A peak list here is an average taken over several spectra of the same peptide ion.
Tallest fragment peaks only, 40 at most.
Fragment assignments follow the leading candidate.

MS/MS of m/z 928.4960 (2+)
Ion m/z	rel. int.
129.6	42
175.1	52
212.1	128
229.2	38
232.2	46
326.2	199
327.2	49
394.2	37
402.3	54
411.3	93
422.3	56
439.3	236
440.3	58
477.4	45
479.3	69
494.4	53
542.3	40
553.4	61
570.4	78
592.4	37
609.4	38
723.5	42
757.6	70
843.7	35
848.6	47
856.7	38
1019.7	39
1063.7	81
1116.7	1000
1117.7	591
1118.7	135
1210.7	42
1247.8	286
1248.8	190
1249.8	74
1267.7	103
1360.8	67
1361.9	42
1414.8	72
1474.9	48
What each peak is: 175.1: y1+ +R, 232.2: y2+ +G, 402.3: y4+ +AV, 757.6: y7+ +QQV, 856.7: y8+ +V, 1019.7: y9+ +Y, 1116.7: y10+ +P, 1247.8: y11+ +M, 1360.8: y12+ +L, 1474.9: y13+ +N, 843.7: y15++ +PN, 609.4: b6+, 479.3: b5-NH3+, 592.4: b6-NH3+, 723.5: b7-NH3+, 1210.7: b11-NH3+, 1117.7: y10+ 13C, 1248.8: y11+ 13C, 1361.9: y12+ 13C
Likeliest peptide: GIPNNLMPYVQQVAVGR (very high, 99%)
Modifications: none | Formula: C82H134N24O23S | Monoisotopic mass: 1854.9774 Da

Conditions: Taxonomy: Zea mays. The peptide ions were fragmented by HCD. Fragment masses are of low resolution, good to about 0.5 m/z.